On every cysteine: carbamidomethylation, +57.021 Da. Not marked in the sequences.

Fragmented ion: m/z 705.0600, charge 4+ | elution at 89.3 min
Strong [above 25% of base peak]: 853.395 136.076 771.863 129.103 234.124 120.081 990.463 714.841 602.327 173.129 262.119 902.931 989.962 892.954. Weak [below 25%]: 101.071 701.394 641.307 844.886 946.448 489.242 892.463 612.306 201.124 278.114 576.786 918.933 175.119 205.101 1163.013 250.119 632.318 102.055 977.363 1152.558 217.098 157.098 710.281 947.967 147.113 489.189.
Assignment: NFTMDTESSVYNFEGEDYREKQK, highly likely
Elemental formula: C121H177N31O45S
Theoretical neutral mass: 2816.2236 Da
Bonds covered: 11 of 22
Species: Homo sapiens
Measured neutral mass: 2816.211 Da
Marked peaks: y13++ 853.395, immonium Y 136.076, y12++ 771.863, y1-H2O 129.103, a2 234.124, immonium F 120.081, y16++ M+1 990.463, y11++ 714.841, b2 262.119, y14++ 902.931, y16++ 989.962, immonium Q 101.071, y10++ 641.307, y13-NH3++ 844.886, y15++ 946.448, internal YN 278.114, y9++ 576.786, internal YN-CO 250.119, immonium E 102.055, y9 1152.558, b6 710.281, y1 147.113

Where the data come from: Source organism: Homo sapiens. Sample conditions: strain: K562; material: nuclear fraction; extract: total protein; method: nanoLC-MS/MS Q Exactive Plus, data-dependent. The proteins underwent trypsin digestion. Peptides were fragmented with HCD.